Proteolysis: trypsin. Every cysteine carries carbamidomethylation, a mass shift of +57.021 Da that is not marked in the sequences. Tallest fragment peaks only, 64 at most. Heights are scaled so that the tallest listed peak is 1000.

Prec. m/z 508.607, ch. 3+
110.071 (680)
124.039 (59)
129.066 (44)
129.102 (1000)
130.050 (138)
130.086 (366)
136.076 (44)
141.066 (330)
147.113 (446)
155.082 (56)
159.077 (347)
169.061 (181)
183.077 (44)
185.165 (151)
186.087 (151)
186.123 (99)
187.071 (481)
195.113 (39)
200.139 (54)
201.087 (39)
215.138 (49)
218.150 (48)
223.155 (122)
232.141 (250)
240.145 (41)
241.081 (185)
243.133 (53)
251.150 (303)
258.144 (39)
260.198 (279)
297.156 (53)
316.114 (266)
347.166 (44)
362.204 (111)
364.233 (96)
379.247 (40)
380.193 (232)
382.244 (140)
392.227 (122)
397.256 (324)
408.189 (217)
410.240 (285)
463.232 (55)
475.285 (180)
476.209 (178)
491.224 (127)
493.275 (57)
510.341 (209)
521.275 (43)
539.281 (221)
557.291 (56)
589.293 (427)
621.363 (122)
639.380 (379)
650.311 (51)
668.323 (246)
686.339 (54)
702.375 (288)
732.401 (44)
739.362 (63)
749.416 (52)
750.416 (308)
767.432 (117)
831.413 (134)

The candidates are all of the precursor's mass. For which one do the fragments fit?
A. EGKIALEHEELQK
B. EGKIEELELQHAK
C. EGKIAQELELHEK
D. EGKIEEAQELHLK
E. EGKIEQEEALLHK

Answer: D
Matched fragment ions of the b and y series: 2 for A, 6 for B, 2 for C, 9 for D and 5 for E.

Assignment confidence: very strong
Labelled peaks:
| m/z | ion |
|---|---|
| 147.113 | y1 |
| 260.198 | y2 |
| 397.256 | y3 |
| 510.341 | y4 |
| 639.380 | y5 |
| 767.432 | y6 |
| 187.071 | b2 |
| 557.291 | b5 |
| 686.339 | b6 |
| 129.102 | y1-H2O |
| 130.086 | y1-NH3 |
| 379.247 | y3-H2O |
| 621.363 | y5-H2O |
| 749.416 | y6-H2O |
| 750.416 | y6-NH3 |
| 169.061 | b2-H2O |
| 297.156 | b3-H2O |
| 410.240 | b4-H2O |
| 539.281 | b5-H2O |
| 668.323 | b6-H2O |
| 739.362 | b7-H2O |
| 159.077 | a2 |
| 183.077 | internal-EA-H2O |
| 186.123 | internal-GK |
| 201.087 | internal-EA |
| 215.138 | internal-IE-CO |
| 223.155 | internal-LH-CO |
| 243.133 | internal-IE |
| 251.150 | internal-LH |
| 364.233 | internal-LHL |
| 380.193 | internal-ELH |
| 493.275 | internal-ELHL |
| 110.071 | immonium H |